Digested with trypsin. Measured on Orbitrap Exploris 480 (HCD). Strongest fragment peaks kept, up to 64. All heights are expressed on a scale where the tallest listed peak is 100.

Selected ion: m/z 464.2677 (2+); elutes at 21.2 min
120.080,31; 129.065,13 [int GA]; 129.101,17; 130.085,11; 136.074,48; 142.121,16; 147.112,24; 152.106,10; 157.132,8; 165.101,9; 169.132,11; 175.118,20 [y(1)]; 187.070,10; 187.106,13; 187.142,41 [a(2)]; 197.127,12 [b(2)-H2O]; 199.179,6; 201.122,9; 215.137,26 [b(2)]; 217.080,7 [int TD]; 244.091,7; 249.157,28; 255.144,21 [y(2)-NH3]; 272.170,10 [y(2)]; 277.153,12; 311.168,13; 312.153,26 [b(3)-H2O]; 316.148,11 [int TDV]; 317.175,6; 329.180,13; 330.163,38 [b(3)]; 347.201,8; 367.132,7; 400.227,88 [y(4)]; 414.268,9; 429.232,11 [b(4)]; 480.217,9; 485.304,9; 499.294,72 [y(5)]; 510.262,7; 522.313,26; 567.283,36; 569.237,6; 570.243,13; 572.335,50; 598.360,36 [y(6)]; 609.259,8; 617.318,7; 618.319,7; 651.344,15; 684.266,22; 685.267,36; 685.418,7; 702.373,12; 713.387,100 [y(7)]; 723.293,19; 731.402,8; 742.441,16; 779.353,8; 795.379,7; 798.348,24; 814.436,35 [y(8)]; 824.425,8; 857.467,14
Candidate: LTDVVGAPR (0.99)
Error: +2.5 ppm
Intensity explained: 45%
Bonds covered: 7 of 8
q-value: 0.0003
Neutral mass: 926.521 Da
Probable co-eluting peptide: HNDLENVGYTAR [z=3] - y(3) 347.201, b(3) 367.132, b(4) 480.217, y(4) 510.262, y(5) 567.283, b(5) 609.259